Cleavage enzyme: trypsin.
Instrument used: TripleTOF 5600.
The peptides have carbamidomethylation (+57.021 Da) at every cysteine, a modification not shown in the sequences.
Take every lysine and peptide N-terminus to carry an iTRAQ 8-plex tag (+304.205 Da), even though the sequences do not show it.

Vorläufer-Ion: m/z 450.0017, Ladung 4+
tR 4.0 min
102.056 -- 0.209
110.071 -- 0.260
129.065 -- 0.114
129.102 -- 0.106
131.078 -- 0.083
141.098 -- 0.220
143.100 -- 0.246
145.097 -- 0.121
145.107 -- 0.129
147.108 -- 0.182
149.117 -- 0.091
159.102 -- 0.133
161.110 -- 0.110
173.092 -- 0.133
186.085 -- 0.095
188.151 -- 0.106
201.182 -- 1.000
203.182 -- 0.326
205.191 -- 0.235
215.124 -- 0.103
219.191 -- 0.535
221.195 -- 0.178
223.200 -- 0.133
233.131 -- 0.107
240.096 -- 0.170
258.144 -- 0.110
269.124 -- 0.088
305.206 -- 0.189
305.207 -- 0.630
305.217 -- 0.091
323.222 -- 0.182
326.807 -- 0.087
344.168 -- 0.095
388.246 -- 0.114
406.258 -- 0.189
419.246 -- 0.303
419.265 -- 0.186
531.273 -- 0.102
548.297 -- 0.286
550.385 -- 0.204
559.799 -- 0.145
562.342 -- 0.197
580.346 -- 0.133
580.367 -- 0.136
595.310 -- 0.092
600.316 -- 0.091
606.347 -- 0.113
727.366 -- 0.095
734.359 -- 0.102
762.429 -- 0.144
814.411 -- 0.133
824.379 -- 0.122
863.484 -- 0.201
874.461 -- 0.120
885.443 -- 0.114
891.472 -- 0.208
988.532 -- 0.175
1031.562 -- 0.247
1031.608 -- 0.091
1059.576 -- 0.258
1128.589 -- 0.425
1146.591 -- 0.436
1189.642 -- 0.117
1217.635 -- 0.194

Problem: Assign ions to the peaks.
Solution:
580.367	y2
406.258	b1
606.347	b3
762.429	b4
891.472	b5
988.532	b6
1059.576	b7
1146.591	b8
1217.635	b9
562.342	y2-H2O
874.461	b5-NH3
1128.589	b8-H2O
600.316	b9-H2O^2
863.484	a5
1189.642	a9

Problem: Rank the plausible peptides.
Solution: TAEREPASAEK
Conf.: secure

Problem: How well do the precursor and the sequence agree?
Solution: With a calculated m/z of 450.0045, the error comes to -6.3 ppm.